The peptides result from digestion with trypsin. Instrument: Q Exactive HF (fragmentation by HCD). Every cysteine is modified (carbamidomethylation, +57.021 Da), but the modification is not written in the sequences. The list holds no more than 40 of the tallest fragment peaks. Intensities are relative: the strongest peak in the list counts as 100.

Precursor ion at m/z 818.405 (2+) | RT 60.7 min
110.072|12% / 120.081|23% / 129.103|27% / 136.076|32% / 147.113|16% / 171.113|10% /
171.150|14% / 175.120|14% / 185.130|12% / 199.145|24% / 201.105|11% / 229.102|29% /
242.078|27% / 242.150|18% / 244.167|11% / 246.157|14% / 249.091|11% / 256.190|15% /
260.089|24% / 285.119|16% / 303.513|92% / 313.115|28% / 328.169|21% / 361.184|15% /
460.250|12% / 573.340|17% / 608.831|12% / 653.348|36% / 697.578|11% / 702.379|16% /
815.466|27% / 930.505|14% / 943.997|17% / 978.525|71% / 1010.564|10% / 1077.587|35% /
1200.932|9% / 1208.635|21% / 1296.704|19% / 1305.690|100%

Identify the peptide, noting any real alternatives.
GDSAPMVYLELVDRA [99%]

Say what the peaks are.
imm(Y) 136.08
int PM-CO 201.11
int PM 229.10
b3-H2O 242.08
y2 246.16
b3 260.09
b4-H2O 313.12
int PMV 328.17
y3 361.18
y4 460.25
y5 573.34
y11++ 653.35
y6 702.38
y7 815.47
y8 978.53
y9 1077.59
y10 1208.64
y11 1305.69